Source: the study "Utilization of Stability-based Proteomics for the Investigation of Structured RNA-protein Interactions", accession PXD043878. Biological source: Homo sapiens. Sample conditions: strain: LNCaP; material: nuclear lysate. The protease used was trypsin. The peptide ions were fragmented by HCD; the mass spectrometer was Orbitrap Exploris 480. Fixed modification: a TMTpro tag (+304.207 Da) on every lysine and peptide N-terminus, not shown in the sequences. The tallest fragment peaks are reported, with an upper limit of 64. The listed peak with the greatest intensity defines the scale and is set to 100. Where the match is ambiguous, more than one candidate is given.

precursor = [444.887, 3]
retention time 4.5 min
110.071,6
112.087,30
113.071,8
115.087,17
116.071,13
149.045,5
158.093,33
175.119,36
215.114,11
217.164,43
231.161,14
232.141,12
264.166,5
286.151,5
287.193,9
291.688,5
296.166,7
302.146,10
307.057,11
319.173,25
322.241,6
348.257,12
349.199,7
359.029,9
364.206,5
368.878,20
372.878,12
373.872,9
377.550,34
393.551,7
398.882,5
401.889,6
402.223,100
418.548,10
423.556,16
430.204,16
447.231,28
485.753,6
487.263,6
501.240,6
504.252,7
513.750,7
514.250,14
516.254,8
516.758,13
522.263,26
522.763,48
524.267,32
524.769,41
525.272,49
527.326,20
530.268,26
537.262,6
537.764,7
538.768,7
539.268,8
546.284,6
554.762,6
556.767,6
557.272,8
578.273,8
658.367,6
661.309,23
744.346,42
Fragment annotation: 112.087 (R-17 immonium), 158.093 (y1-17), 175.119 (y1), 215.114 (y2-17), 231.161 (b1^2), 232.141 (y2), 296.166 (b2-17^2), 302.146 (y3-17), 319.173 (y3), 423.556 (p-64^3), 430.204 (y4-17), 447.231 (y4), 578.273 (y5), 661.309 (y6-64)
Putative peptide: RM(ox)M(ox)MQSGR 0.80 or RM(ox)MM(ox)QSGR 0.10 or RMM(ox)M(ox)QSGR 0.10
The site of the modification is ambiguous.
Measured neutral mass: 1331.639 Da